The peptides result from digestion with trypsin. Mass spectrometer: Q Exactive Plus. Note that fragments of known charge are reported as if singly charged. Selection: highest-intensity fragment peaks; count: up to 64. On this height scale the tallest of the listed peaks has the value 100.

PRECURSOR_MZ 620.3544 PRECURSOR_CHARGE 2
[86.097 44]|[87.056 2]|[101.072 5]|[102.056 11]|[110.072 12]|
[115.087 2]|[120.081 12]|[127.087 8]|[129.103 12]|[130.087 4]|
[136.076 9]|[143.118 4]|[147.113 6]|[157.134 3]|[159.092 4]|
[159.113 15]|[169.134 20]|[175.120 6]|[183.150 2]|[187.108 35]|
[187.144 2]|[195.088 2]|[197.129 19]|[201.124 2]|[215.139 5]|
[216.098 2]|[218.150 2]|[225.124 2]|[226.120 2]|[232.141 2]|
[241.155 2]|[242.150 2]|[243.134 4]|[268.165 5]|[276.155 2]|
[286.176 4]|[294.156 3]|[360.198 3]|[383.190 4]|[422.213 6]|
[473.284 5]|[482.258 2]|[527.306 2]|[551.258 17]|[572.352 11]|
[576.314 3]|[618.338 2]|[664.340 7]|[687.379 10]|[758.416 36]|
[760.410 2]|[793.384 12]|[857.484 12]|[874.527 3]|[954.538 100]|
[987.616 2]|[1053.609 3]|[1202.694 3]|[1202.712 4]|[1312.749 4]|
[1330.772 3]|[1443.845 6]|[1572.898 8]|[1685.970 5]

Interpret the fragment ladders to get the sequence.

In neutral form, the 2+ precursor at m/z 620.3544 has a mass of 1238.694 Da.

y ladder, starting at 19.018 for water plus a proton, read from the C-terminus:
y1 175.120: +156.102 = R
y2 232.141: +57.021 = G
y3 360.198: +128.057 = Q
y4 473.284: +113.086 = L/I
y5 572.352: +99.068 = V
y6 687.379: +115.027 = D
y7 758.416: +71.037 = A
y8 857.484: +99.068 = V
y9 954.538: +97.054 = P
y10 1053.609: +99.071 = V
Subtracting the last y ion from MH+: 186.09 = tentatively W, or S + V, order unknown

b series, read from the N-terminus, beginning at a proton (1.007):
b2 187.108: +186.101 = tentatively S + V, order unknown
b3 286.176: +99.068 = V

What the steps support is <186.101>VPVADVLQGR; they leave the rest open. L stands for leucine or isoleucine, which have the same mass.

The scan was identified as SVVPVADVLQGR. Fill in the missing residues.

SV weighs 186.100, for the gap of 186.101.
The peptide's calculated mass is 1238.698 Da.

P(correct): 0.99
Assigned peaks: 86.097 = Imm-L/I, 101.072 = Imm-Q, 159.113 = a2, 169.134 = VP-CO internal, 175.120 = y1, 187.108 = b2, 197.129 = VP internal, 232.141 = y2, 242.150 = LQ internal, 268.165 = b3-H2O, 286.176 = b3, 360.198 = y3, 383.190 = PVAD internal, 473.284 = y4, 482.258 = PVADV internal, 527.306 = y10^2, 572.352 = y5, 687.379 = y6, 758.416 = y7, 857.484 = y8, 954.538 = y9, 1053.609 = y10